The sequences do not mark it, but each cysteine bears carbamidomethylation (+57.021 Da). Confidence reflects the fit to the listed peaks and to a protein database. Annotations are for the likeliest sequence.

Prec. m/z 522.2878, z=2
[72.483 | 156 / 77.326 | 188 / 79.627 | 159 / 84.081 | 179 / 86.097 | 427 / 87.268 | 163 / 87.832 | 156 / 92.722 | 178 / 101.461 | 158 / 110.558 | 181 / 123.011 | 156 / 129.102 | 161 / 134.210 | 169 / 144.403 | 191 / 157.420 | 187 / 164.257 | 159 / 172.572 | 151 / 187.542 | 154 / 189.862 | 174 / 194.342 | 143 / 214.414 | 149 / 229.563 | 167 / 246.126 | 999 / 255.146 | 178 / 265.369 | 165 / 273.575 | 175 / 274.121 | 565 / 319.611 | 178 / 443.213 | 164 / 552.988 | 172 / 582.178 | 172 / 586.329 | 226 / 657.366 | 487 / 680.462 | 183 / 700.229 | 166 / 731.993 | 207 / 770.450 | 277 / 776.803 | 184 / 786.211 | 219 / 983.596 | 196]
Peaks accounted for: 586.329 is y6, 657.366 is y7 +A, 770.450 is y8 +I, 274.121 is b2 +CL, 255.146 is y2-NH3, 246.126 is a2, 86.097 is imm(L/I)
Potential peptides: {"CLIATGGVPR": "90%"}
Mods: only the fixed ones
Explained intensity: 36%
Backbone bonds with an ion: 3 of 9
Source protein: Apoptosis-inducing factor 1, mitochondrial (AIFM1, A0A671W916)
Protein positions: 461-470
Order not shown by the fragments: C1-L2, T5-R10

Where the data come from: The analysed material came from Sparus aurata. Sample details: material: liver; trial: net handling; time: 45 days. The protein sample was treated with trypsin for digestion. MS used: Q Exactive.